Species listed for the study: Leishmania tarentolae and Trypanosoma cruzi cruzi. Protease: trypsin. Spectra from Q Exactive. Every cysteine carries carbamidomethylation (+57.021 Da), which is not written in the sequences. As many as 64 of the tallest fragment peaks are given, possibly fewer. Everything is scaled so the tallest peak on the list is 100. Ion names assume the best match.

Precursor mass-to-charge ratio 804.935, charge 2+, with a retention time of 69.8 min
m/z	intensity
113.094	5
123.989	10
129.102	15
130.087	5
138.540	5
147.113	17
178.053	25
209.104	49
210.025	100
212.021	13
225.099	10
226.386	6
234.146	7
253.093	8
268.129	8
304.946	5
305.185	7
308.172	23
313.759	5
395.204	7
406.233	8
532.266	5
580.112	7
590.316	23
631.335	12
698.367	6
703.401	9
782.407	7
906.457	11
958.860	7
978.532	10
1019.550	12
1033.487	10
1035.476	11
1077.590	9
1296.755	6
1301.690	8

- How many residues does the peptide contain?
  15 residues.

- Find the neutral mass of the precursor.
  1607.855 Da = 2 × (m/z − 1.00728).

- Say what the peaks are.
  147.113 y1, 234.146 y2, 305.185 y3, 406.233 y4, 590.316 y6, 703.401 y7, 978.532 y9, 1077.590 y10, 1301.690 y12, 209.104 b2, 308.172 b3, 395.204 b4, 532.266 b5, 631.335 b6, 906.457 b8, 1019.550 b9, 129.102 y1-18, 130.087 y1-17, 225.099 int. SH

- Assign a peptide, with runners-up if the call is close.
  1. AHVSHVFQLPSTASK (fairly confident)